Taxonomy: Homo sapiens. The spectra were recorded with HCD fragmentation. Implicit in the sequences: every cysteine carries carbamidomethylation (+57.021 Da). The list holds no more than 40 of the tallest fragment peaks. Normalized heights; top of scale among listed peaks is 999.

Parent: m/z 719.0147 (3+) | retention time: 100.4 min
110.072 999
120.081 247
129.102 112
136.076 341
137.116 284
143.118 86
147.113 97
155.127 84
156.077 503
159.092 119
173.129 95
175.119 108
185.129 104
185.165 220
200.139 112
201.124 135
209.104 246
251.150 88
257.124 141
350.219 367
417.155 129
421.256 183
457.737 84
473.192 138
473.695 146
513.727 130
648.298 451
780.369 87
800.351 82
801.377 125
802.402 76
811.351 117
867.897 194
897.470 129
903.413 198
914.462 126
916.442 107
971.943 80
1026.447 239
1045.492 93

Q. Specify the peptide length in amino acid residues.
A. 18 residues.

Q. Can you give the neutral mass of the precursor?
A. Mass (neutral) 2154.022 Da, computed as (m/z − 1.00728) × 3.

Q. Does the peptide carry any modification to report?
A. No.

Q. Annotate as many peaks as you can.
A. [(156.077, "y1"), (257.124, "y2"), (417.155, "y3"), (800.351, "y6"), (1026.447, "y8"), (513.727, "y8^2"), (811.351, "y13^2"), (867.897, "y14^2"), (903.413, "y15^2"), (971.943, "y16^2"), (648.298, "y16^3"), (350.219, "b3"), (421.256, "b4"), (185.165, "a2"), (185.129, "int AL"), (209.104, "int HA"), (251.150, "int IH"), (110.072, "H immonium"), (120.081, "F immonium"), (159.092, "W immonium")]

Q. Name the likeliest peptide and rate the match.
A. {"VIHALGQSWHPEHFVCTH": "99%"}